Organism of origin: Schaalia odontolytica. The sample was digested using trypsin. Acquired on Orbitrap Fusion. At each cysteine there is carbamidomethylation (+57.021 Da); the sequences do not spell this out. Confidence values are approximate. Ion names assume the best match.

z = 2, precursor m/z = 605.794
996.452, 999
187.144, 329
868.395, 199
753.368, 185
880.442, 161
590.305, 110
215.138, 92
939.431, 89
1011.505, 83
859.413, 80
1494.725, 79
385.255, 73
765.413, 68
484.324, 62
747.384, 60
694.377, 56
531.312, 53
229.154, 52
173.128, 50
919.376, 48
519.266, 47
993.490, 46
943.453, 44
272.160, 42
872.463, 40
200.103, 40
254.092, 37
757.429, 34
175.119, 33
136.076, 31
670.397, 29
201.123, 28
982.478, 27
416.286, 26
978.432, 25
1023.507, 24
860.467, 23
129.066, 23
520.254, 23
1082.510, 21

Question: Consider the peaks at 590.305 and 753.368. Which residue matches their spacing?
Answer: The step is 163.063; tyrosine (Y) has residue mass 163.063 and matches it.

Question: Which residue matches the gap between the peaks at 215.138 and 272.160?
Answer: Gap: 57.022 | Match: glycine (G) | Residue mass: 57.021

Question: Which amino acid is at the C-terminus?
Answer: Arginine, written R.

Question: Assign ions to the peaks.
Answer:
y1 +R: 175.119
y4 +SWA: 519.266
y5 +A: 590.305
y6 +Y: 753.368
y7 +D: 868.395
y8 +A: 939.431
y9 +G: 996.452
b2 +TL: 215.138
b3 +G: 272.160
a2: 187.144
int. GA: 129.066
imm(Y): 136.076

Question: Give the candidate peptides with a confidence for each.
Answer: TLGADYASWAR (prob. 99%)

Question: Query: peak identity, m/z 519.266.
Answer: m/z 519.266 is due to y4, that is, the last 4 residues (SWAR), charge 1+.